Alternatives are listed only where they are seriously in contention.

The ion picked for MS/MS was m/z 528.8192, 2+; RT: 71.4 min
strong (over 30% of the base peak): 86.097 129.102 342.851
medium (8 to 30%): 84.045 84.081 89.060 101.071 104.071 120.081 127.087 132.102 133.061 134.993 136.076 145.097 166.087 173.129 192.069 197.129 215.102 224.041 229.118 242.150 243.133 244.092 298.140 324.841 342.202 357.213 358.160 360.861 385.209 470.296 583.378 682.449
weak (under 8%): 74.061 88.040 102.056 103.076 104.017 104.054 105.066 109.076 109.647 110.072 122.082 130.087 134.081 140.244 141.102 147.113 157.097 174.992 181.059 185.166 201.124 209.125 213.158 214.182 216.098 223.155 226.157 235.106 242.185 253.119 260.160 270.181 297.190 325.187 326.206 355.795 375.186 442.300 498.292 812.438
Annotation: y1 +L (132.10); y2 +Q (260.16); y3 +D (375.19); b2 +IK (242.19); b3 +D (357.21); b4 +I (470.30); b5 +I (583.38); b6 +V (682.45); y2-H2O (242.15); y2-NH3 (243.13); y3-NH3 (358.16); a4 (442.30); int(DII) (342.20); imm. Q-NH3 (84.05); imm. K-NH3 (84.08); imm. L/I (86.10); imm. D (88.04); imm. Q (101.07)
Putative IDs:
1. IKDIIVDQL - 99%
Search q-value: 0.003
Protein match: Acyl carrier protein (acpP, A0A2Z6B0G4)
Position in protein: 7-15
Species: Desulfovibrio ferrophilus
Measured neutral mass: 1055.624 Da

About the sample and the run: The sample derives from Desulfovibrio ferrophilus. Protease used: trypsin. The spectra were recorded on Q Exactive HF.